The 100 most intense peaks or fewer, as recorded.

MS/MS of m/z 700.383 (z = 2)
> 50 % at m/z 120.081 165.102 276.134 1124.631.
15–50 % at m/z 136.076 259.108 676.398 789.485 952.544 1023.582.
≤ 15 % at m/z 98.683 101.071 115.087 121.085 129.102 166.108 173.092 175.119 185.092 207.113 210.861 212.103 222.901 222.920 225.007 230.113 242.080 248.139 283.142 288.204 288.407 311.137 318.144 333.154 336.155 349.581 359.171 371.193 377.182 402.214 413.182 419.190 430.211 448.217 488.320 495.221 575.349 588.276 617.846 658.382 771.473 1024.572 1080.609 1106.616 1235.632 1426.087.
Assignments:
y1 +R: 175.119
y2 +I: 288.204
y4 +SL: 488.320
y5 +S: 575.349
y6 +T: 676.398
y7 +L: 789.485
y8 +Y: 952.544
y9 +A: 1023.582
y10 +T: 1124.631
b2 +FQ: 276.134
b3 +T: 377.182
b4 +A: 448.217
y6-H2O: 658.382
y7-H2O: 771.473
y10-H2O: 1106.616
y11-H2O^2: 617.846
b2-NH3: 259.108
b3-H2O: 359.171
b4-H2O: 430.211
a2: 248.139
int(TA): 173.092
int(QT-H2O): 212.103
int(QT): 230.113
int(TAY-H2O): 318.144
int(TAY): 336.155
imm(Q): 101.071
imm(F): 120.081
imm(Y): 136.076
imm(F) 13C: 121.085
Proposed peptide: FQTAYLTSSLIR
Estimated confidence: 99%
Other contenders: none
Elemental formula: C64H102N16O19 | Explained intensity: 84% | Backbone bonds with an ion: 9 of 11 | Taxon: Nitrososphaera viennensis | Neutral mass: 1398.751 Da

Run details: The sample analysed here came from Nitrososphaera viennensis EN76. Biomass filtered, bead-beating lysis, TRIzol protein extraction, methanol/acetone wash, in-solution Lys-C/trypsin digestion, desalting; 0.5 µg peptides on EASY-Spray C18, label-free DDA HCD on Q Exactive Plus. Recorded for this sample: strain: EN76; material: cells; treatment: copper limitation (TETA chelator); time: 13 days; extract: TRIzol protein extract. Digestion of the proteins employed trypsin. The data come from Q Exactive Plus. The software merged each recognised isotope cluster into one peak at charge 1.